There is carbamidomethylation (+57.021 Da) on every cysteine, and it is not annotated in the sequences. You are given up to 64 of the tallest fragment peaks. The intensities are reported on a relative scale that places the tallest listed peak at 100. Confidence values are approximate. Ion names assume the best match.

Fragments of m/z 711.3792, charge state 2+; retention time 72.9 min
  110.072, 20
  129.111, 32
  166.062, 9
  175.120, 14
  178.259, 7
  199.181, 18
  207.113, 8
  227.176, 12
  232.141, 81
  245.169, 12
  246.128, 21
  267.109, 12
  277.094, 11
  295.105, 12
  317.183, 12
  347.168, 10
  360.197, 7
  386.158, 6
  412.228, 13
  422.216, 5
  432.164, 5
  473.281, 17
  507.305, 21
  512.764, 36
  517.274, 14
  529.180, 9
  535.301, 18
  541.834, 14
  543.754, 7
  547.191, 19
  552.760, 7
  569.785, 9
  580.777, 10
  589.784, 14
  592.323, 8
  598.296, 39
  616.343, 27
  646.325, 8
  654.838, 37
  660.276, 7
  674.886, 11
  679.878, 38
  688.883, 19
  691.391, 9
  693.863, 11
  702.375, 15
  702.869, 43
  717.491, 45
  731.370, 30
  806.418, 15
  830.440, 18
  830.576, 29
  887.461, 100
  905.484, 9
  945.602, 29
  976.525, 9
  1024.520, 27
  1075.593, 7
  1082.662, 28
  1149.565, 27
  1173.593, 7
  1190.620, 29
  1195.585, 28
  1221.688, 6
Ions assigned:
m/z 175.12: y1+
m/z 232.14: y2+
m/z 347.17: y3+
m/z 517.27: y5+
m/z 616.34: y6+
m/z 731.37: y7+
m/z 830.44: y8+
m/z 887.46: y9+
m/z 1024.52: y10+
m/z 512.76: y10++
m/z 569.79: y11++
m/z 1195.59: y12+
m/z 598.30: y12++
m/z 654.84: y13++
m/z 227.18: b2+
m/z 535.30: b5+
m/z 592.32: b6+
m/z 691.39: b7+
m/z 806.42: b8+
m/z 905.48: b9+
m/z 976.53: b10+
m/z 1075.59: b11+
m/z 1190.62: b12+
m/z 589.78: y12-NH3++
m/z 646.33: y13-NH3++
m/z 1173.59: b12-NH3+
m/z 199.18: a2+
m/z 507.31: a5+
m/z 702.38: p-H2O++
m/z 702.87: p-NH3++
m/z 422.22: int LGNH
m/z 110.07: immonium H
Leading candidate: ILGNHGVDVAVN(+0.98)GR
Probability correct: 99%
Runners-up: none
Chemical formula: C60H100N20O20
Monoisotopic mass: 1420.7423 Da
Precursor error: +1.1 ppm
Intensity explained: 60%
Cleavages seen: 13 of 13
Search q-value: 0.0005
Source protein: UDP-N-acetylglucosamine 1-carboxyvinyltransferase (murA, Q2KCP0)
Protein's organism: Rhizobium etli
Observed mass: 1420.744 Da
Residues whose order the peaks leave open: none

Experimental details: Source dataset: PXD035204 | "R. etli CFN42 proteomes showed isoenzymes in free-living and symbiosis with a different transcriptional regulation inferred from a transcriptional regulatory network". The sample was sourced from Rhizobium etli CFN 42. Sample details: strain: CFN42; material: free-living cells; setting: free-living culture; time: 6 h growth; medium: minimal medium with ammonium chloride and succinate. Proteins were cut into peptides with trypsin. Note that the data were acquired on LTQ with HCD fragmentation.